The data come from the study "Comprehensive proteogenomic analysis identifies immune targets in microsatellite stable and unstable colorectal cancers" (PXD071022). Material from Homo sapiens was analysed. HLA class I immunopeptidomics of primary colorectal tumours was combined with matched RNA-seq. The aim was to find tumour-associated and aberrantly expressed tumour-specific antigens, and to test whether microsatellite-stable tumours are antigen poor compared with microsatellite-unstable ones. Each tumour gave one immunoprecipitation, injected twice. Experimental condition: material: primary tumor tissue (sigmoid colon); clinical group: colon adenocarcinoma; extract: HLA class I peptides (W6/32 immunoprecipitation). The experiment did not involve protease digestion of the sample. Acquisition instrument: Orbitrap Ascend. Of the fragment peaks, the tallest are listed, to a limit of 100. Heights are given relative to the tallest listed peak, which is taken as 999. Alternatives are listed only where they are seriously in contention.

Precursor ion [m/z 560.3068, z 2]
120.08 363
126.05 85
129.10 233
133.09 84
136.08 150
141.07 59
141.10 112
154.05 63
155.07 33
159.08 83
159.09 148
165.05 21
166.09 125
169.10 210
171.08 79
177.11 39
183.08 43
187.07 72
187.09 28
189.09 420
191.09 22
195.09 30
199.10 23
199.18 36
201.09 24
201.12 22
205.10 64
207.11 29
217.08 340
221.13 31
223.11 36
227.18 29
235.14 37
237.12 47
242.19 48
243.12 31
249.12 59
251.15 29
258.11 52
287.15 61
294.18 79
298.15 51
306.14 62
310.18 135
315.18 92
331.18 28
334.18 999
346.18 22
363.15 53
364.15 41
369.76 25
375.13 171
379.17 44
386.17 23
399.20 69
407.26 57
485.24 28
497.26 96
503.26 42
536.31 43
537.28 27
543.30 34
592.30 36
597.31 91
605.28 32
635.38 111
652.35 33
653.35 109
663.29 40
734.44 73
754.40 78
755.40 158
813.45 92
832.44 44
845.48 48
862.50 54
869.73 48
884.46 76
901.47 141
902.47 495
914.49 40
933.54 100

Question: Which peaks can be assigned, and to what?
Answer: 166.09 = y1 +F, 294.18 = y2 +K, 407.26 = y3 +L, 536.31 = y4 +E, 635.38 = y5 +V, 734.44 = y6 +V, 862.50 = y7 +Q, 933.54 = y8 +A, 187.07 = b2 +GE, 258.11 = b3 +A, 386.17 = b4 +Q, 485.24 = b5 +V, 845.48 = y7-NH3, 159.08 = a2, 120.08 = immonium F

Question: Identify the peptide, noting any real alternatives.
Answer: {"GEAQVVELKF": "near certain, 99%"}

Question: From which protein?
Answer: Ubiquitin-protein ligase E3C (UBE3C, Q15386), residues 895 to 904.

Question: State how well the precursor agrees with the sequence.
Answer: The error is +1.7 ppm, given a calculated m/z of 560.3059.

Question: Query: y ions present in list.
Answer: y1, y2, y3, y4, y5, y6, y7 and y8.

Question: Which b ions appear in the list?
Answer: b2, b3, b4 and b5.